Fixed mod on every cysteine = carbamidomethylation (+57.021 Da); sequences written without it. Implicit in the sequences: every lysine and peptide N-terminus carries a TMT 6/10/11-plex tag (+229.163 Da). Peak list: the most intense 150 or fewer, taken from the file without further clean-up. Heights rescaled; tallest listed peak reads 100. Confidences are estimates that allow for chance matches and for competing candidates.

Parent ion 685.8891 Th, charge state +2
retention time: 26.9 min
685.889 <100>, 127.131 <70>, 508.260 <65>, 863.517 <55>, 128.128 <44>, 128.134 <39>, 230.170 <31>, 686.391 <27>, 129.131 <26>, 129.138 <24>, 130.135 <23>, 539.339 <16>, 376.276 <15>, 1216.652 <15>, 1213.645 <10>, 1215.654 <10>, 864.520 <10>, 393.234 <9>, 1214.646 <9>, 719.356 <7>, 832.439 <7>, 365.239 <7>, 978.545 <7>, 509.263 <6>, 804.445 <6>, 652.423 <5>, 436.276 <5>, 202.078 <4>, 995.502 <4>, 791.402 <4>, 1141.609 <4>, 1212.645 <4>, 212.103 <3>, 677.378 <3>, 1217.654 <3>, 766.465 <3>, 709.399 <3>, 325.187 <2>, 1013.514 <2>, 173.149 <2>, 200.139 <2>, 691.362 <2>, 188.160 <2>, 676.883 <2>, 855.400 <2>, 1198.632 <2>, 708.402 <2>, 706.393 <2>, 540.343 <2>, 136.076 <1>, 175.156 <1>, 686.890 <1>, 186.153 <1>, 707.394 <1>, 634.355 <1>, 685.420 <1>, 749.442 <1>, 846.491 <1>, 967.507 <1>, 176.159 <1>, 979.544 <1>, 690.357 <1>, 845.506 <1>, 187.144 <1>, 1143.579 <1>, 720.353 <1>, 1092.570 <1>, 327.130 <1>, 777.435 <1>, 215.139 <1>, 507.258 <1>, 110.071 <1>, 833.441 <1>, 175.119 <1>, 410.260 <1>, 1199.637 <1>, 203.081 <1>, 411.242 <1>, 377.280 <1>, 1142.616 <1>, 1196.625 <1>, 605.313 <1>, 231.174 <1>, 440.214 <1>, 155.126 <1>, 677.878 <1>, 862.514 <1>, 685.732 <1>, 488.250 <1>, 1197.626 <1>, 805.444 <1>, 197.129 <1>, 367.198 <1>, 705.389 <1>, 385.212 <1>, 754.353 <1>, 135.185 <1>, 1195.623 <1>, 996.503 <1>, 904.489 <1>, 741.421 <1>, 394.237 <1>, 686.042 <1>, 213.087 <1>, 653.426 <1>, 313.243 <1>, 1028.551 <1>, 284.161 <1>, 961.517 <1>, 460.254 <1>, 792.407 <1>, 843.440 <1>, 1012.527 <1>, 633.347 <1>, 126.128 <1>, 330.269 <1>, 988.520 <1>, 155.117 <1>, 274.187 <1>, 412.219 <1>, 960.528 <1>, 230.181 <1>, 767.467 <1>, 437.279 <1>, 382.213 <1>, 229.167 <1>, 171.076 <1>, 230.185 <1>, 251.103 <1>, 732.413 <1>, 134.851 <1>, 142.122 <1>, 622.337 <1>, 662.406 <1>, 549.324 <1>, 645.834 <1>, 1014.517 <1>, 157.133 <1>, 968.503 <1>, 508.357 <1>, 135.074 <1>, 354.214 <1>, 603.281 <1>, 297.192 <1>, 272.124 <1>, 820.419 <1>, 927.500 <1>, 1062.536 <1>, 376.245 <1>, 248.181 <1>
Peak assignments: y1 (376.276), y2 (539.339), y3 (652.423), y4 (766.465), y5 (863.517), y6 (978.545), b1 (393.234), b2 (508.260), b3 (605.313), b4 (719.356), b5 (832.439), b6 (995.502), y4-17 (749.442), y5-17 (846.491), y6-18 (960.528), y6-17 (961.517), a1 (365.239), a4 (691.362), a5 (804.445), a6 (967.507), p-18^2 (676.883), p-17^2 (677.378), p^2 (685.889), internal PN (212.103), internal DP (213.087), internal PNI (325.187), internal DPN (327.130), internal DPNI (440.214), internal PNIY (488.250), immonium Y (136.076), whole tag (230.170), reporter (126.128), reporter (127.131), reporter (128.128), reporter (128.134), reporter (129.131), reporter (129.138), reporter (130.135), whole tag M+1 (231.174), y1 M+1 (377.280), b1 M+1 (394.237), b2 M+1 (509.263), y2 M+1 (540.343), y3 M+1 (653.426), p-17^2 M+1 (677.878), p^2 M+1 (686.391), p^2 M+2 (686.890), b4 M+1 (720.353), y4 M+1 (767.467), a5 M+1 (805.444), b5 M+1 (833.441), y5 M+1 (864.520), a6 M+1 (968.503), y6 M+1 (979.544), b6 M+1 (996.503)
Matches:
- YDPNIYK - near certain
Mods: only the fixed ones
Chemical formula: C59[13C]8H101N11[15N]2O17
Intensity explained: 82%
Bond coverage: 6 of 6
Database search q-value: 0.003
Protein match: Polysaccharide deacetylase (EG352_10845, A0A1Z3W453)
Position in protein: 68-74
Observed mass: 1369.764 Da
Order taken from the database: none

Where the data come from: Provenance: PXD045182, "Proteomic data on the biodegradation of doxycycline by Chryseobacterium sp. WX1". Derived from Chryseobacterium sp. P567. Conditions of this sample: strain: WX1; material: cells; time: 24 h; medium: doxycycline degradation medium. Peptides were produced with trypsin as the protease. Precursors were fragmented using HCD; instrument: Orbitrap Exploris 480.